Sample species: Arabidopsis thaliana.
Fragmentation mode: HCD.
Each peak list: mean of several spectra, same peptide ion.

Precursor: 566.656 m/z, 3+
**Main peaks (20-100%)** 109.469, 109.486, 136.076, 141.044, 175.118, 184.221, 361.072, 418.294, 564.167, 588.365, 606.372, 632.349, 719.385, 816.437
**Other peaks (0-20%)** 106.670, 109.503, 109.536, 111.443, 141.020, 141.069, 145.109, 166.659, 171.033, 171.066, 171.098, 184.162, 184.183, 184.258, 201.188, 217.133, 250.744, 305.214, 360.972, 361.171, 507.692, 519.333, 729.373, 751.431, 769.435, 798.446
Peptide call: [iTRAQ8plex]-ITSYLPSGGPFVR (secure, 99%)
Modifications: an iTRAQ 8-plex tag on the N-terminus
Formula: C72[13C]7H124N19[15N]O21
Intensity explained: 46%
Explained peaks:
ion	m/z
immonium Y	136.076
y8	816.437
b1	418.294
y7	719.385
b3-H2O	588.365
b3	606.372
y1	175.118
y6	632.349
b4	769.435
b4-H2O	751.431
b2	519.333
tag ion	305.214